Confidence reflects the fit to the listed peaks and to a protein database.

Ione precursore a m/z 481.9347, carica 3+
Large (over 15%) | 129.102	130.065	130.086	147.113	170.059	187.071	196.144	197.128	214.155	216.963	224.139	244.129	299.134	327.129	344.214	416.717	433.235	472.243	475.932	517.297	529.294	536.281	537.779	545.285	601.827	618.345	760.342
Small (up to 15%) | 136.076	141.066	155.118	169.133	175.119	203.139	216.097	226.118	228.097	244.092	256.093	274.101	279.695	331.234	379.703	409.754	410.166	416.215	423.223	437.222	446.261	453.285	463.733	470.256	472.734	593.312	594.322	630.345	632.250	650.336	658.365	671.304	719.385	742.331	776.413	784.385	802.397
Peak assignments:
129.102  y1-H2O
130.086  y1-NH3
147.113  y1
214.155  a2
224.139  b2-H2O
256.093  SAD-H2O internal
274.101  SAD internal
279.695  y4²⁺
344.214  y5²⁺
475.932  p-H2O³⁺
536.281  y9-H2O²⁺
545.285  y9²⁺
593.312  y10-NH3²⁺
601.827  y10²⁺
658.365  y11²⁺
First choice: QLIESADEVRRK - 99%
Modifications: none
Error: -1.3 ppm
Matched intensity: 40%
Measured neutral mass: 1442.782 Da
Residues whose order the peaks leave open: E4-D7, V9-R11

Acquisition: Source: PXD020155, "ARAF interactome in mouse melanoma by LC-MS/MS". Sample from Mus musculus. Sample details: strain: NRAS-mutated mouse melanoma cells; material: cultured melanoma cells; medium: HAM F-12 with 10% fetal bovine serum; extract: anti-ARAF immunoprecipitation, on-bead tryptic digest. Digestion was done with trypsin. How were the spectra acquired? On Q Exactive HF-X, using HCD.